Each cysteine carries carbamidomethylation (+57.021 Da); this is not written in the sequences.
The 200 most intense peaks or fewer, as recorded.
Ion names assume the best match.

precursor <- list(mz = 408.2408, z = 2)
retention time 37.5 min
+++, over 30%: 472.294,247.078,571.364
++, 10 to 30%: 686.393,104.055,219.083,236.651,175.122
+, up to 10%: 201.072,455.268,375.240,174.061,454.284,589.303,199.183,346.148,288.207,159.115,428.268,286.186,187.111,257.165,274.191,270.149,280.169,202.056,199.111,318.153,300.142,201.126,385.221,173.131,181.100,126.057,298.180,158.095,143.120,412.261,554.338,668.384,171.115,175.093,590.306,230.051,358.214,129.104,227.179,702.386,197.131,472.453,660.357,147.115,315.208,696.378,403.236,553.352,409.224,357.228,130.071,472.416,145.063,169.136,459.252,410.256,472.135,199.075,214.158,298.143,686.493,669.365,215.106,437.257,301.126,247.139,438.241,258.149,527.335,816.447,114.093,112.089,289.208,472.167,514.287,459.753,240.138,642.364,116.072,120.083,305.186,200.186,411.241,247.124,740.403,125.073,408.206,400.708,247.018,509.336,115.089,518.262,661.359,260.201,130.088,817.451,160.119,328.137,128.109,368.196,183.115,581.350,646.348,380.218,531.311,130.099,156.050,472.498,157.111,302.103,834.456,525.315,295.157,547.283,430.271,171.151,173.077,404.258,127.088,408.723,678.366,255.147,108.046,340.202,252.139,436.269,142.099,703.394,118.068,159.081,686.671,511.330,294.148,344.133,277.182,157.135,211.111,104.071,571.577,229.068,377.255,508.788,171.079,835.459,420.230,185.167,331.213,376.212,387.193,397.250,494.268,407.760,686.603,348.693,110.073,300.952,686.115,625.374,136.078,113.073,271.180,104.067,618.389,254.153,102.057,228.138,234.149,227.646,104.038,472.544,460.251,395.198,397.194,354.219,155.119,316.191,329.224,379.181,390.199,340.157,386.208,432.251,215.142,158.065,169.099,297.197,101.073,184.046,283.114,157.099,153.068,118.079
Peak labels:
175.122 y1+ +R
288.207 y2+ +I
403.236 y3+ +D
518.262 y4+ +D
589.303 y5+ +A
702.386 y6+ +I
227.179 b2+ +LI
158.095 y1-NH3+
271.180 y2-NH3+
385.221 y3-H2O+
386.208 y3-NH3+
199.183 a2+
200.186 a2+ isotope
289.208 y2+ isotope
590.306 y5+ isotope
703.394 y6+ isotope
Suggested sequence: LIADDIR
Confidence: highly likely, 90%
Modifications: none; Precursor mass error: +14.9 ppm; Bonds covered: 6 of 6; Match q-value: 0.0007; Source protein: GntR family transcriptional regulator (gmuR, A0A1D2KFS1); Order not fixed by the main ion series: none

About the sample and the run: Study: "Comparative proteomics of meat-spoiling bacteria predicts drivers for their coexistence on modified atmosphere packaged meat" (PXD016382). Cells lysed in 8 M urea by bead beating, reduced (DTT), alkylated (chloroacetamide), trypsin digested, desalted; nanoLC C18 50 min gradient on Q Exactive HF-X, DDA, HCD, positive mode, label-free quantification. The sample: material: bacterial cells; medium: meat simulation medium; time: exponential growth phase. The enzyme used for digestion was trypsin. Acquisition: HCD on Q Exactive HF-X.